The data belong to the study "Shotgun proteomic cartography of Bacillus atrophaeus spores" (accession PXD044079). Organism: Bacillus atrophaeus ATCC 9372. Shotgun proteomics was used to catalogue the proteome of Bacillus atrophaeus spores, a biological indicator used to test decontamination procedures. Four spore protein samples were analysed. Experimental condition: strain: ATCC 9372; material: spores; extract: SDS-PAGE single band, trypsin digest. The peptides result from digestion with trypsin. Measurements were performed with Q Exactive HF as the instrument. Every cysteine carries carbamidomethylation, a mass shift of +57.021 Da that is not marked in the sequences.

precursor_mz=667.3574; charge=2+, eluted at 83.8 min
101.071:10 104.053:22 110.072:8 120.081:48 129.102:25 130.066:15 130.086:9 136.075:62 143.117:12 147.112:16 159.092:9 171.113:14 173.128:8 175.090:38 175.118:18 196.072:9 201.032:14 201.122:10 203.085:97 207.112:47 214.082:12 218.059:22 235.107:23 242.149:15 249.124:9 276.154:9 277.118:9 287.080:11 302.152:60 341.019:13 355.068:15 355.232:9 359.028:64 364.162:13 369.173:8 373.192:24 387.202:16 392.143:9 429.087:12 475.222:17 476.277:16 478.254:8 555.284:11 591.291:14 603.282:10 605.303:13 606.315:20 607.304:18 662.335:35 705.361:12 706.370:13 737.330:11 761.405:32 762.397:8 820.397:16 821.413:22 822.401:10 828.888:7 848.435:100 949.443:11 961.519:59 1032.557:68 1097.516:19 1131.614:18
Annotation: 147.11: y1 +K, 276.15: y2 +E, 476.28: y4 +TV, 591.29: y5 +D, 662.34: y6 +A, 761.41: y7 +V, 848.44: y8 +S, 961.52: y9 +L, 1032.56: y10 +A, 1131.61: y11 +V, 203.09: b2 +MA, 302.15: b3 +V, 373.19: b4 +A, 129.10: y1-H2O, 130.09: y1-NH3, 175.09: a2, 143.12: int AV-CO, 171.11: int AV, 173.13: int LS-CO, 201.12: int LS, 242.15: int AVA, 355.23: int AVAL, 104.05: M immonium
Proposed peptides: {"MAVALSVADTVEK": "confident"}
Chemical formula: C57H100N14O20S | Calculated mass: 1332.6959 Da | Precursor error: +3.3 ppm | Intensity explained: 50% | Protein: Formate-dependent phosphoribosylglycinamide formyltransferase (purT, A0ABN3ZM55) | Residues whose order the peaks leave open: M1-A2, T10-V11